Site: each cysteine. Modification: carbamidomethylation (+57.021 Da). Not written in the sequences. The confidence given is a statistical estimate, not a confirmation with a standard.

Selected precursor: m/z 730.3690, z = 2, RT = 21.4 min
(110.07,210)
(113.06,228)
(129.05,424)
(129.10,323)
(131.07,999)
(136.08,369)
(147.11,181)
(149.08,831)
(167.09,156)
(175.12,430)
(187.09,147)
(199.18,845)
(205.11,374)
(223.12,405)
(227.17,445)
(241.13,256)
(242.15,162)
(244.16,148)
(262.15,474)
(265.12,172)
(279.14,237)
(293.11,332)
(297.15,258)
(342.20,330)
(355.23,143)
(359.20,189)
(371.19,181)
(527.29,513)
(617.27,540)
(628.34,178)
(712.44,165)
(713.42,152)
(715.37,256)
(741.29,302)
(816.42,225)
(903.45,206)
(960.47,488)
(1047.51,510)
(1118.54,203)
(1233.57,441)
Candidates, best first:
1) LLN[+0.9840]ASGSTSTPAPSR	0.99
Mods: deamidation on N3 | Elemental formula: C60H102N18O24 | Precursor error: -5.5 ppm | Intensity explained: 43% | Measured neutral mass: 1458.723 Da
Peak annotations: 175.12: y1, 199.18: a2, 227.17: b2, 262.15: y2, 342.20: b3, 359.20: y3, 527.29: y5, 628.34: y6, 715.37: y7, 816.42: y8, 903.45: y9, 960.47: y10, 1047.51: y11, 1118.54: y12, 1233.57: y13

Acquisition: Sample: Homo sapiens. The sample: run type: fraction series; strain: MHCC97H; material: cells; health: hepatocellular carcinoma; method: Q Exactive, data-dependent LC-MS/MS. Acquired with HCD fragmentation.